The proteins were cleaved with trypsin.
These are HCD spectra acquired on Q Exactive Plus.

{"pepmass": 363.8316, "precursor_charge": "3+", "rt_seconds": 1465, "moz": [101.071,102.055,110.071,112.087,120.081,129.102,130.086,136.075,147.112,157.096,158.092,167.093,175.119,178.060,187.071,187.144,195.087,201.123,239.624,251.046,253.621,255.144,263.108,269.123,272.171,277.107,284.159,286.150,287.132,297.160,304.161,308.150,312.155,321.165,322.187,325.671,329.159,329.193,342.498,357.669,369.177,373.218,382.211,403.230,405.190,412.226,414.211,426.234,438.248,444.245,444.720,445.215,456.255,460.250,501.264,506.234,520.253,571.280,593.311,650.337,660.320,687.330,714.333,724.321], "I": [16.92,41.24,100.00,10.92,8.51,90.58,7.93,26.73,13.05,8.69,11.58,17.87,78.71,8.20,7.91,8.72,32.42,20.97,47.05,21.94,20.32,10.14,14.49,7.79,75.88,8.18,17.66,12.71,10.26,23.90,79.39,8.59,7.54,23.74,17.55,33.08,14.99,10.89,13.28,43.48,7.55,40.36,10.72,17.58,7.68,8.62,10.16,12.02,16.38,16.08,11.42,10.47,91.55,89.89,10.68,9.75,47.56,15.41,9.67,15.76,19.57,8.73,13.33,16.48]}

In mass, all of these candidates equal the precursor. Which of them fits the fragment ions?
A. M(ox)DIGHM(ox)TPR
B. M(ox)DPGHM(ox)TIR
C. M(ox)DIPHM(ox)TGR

The peptide is M(ox)DIGHM(ox)TPR (A). Count the b and y ions that match: 8 for A, 2 for B and 4 for C.

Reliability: 99%
Fragment ions: 175.119 [y1]; 272.171 [y2]; 373.218 [y3]; 520.253 [y4]; 329.159 [y5++]; 714.333 [y6]; 357.669 [y6++]; 414.211 [y7++]; 158.092 [y1-NH3]; 255.144 [y2-NH3]; 456.255 [y4-CH4SO]; 593.311 [y5-CH4SO]; 297.160 [y5-CH4SO++]; 650.337 [y6-CH4SO]; 325.671 [y6-CH4SO++]; 382.211 [y7-CH4SO++]; 312.155 [b3-CH4SO]; 369.177 [b4-CH4SO]; 506.234 [b5-CH4SO]; 342.498 [prec-CH4SO+++]; 110.071 [immonium H]; 112.087 [immonium R-NH3]